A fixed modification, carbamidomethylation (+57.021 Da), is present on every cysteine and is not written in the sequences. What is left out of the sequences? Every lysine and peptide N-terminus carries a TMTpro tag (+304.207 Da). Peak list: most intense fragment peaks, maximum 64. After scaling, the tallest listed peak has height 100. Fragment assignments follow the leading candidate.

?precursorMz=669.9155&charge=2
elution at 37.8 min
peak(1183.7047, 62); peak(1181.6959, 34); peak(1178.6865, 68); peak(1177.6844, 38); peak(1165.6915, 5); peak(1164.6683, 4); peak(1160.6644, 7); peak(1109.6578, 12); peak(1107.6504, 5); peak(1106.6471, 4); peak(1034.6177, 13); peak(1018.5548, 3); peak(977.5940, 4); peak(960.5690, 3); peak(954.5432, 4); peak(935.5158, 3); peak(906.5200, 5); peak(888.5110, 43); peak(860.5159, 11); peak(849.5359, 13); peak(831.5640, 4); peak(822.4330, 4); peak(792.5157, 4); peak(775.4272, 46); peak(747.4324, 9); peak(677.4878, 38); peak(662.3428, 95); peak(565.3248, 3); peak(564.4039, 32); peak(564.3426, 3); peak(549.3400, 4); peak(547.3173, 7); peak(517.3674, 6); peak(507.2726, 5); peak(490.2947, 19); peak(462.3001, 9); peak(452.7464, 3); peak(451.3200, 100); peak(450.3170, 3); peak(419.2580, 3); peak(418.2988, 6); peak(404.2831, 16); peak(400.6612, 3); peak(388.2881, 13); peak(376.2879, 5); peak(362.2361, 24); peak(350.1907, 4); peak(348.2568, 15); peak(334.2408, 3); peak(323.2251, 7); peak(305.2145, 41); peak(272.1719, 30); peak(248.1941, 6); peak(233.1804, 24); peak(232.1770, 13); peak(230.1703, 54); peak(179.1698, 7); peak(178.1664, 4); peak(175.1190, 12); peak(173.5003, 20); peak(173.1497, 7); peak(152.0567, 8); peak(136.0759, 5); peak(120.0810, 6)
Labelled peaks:
- y(1)+, 451.3200
- y(2)+, 564.4039
- y(3)+, 677.4878
- y(4)+, 792.5157
- y(5)+, 849.5359
- y(6)+, 977.5940
- b(1)+, 362.2361
- b(2)+, 490.2947
- b(3)+, 547.3173
- b(4)+, 662.3428
- b(5)+, 775.4272
- b(6)+, 888.5110
- y(6)-NH3+, 960.5690
- a(1)+, 334.2408
- a(2)+, 462.3001
- a(5)+, 747.4324
- a(6)+, 860.5159
- whole tag, 305.2145
Proposed peptide: GQGDLLK (high, 99%)
PTMs: only the fixed ones; Elemental formula: C47[13C]14H105N11[15N]4O17; Calculated mass: 1337.8164 Da; Error: +0.0 ppm; Intensity explained: 47%; Backbone bonds with an ion: 6 of 6; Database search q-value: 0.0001; Protein: Inactive phospholipase C-like protein 1 (Plcl1, Q62688); Location: 1037-1043

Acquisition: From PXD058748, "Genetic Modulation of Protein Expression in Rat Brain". The sample material stems from Rattus norvegicus. Conditions of this sample: material: whole brain. Proteolytic enzyme: trypsin. MS/MS on Orbitrap Fusion, fragmentation by HCD.